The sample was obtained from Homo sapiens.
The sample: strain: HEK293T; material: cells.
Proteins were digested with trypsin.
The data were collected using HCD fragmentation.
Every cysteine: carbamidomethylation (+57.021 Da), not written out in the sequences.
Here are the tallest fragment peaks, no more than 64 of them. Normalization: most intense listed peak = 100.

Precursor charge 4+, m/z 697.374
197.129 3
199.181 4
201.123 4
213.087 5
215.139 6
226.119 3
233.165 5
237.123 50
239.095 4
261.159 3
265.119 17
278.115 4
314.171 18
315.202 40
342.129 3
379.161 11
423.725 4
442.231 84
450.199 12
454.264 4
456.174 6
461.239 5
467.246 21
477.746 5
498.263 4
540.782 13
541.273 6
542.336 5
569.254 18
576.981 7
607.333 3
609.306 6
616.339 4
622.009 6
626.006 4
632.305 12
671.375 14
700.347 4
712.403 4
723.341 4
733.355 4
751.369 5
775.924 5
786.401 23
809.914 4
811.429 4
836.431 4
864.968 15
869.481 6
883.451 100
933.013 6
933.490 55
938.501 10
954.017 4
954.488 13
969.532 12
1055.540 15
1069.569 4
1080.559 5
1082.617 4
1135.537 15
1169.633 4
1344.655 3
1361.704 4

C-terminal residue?
K (lysine).

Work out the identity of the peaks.
315.202 = y3 +PAK, 542.336 = y5 +NI, 671.375 = y6 +E, 786.401 = y7 +D, 883.451 = y8 +P, 442.231 = y8(2+), 954.488 = y9 +A, 477.746 = y9(2+), 1055.540 = y10 +T, 265.119 = b2 +TY, 379.161 = b3 +N, 450.199 = b4 +A, 751.369 = b7 +SIT, 1361.704 = b12, 201.123 = y2-NH3, 632.305 = b6-H2O, 733.355 = b7-H2O, 237.123 = a2, 197.129 = internal-IT-H2O, 213.087 = internal-PD, 215.139 = internal-IT, 278.115 = internal-YN, 342.129 = internal-PDE, 456.174 = internal-PDEN, 569.254 = internal-PDENI

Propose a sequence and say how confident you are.
1. TYNASITLQQQLKELTAPDENIPAK, near certain

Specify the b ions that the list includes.
b2, b3, b4, b7 and b12.

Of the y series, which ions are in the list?
y3, y5, y6, y7, y8, y9 and y10.